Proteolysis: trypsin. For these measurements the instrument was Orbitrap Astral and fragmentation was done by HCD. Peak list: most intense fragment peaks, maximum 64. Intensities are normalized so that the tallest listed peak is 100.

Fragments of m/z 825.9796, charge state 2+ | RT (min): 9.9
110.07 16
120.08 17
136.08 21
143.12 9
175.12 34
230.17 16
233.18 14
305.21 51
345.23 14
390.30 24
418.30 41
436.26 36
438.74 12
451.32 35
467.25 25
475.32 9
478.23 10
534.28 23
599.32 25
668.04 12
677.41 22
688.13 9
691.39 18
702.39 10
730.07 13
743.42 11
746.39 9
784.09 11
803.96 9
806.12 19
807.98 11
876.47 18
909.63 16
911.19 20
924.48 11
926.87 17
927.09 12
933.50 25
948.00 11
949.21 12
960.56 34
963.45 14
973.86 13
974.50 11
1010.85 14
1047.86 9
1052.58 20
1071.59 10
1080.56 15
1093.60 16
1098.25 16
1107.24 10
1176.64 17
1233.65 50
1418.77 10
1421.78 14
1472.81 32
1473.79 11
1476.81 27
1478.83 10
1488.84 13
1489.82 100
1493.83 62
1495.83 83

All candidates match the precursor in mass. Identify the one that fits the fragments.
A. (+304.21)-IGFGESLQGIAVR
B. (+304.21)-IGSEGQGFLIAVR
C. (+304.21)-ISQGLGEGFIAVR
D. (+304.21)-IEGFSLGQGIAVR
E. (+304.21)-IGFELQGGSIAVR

Answer: B
Counting the matched b and y ions gives 6 for A, 11 for B, 4 for C, 4 for D and 6 for E.

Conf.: 0.99
Assignments: 175.12 (y1), 345.23 (y3), 960.56 (y9), 1176.64 (y11), 1233.65 (y12), 418.30 (b1), 475.32 (b2), 691.39 (b4), 876.47 (b6), 933.50 (b7), 1080.56 (b8), 1071.59 (y10-H2O), 390.30 (a1), 120.08 (imm. F), 305.21 (whole tag)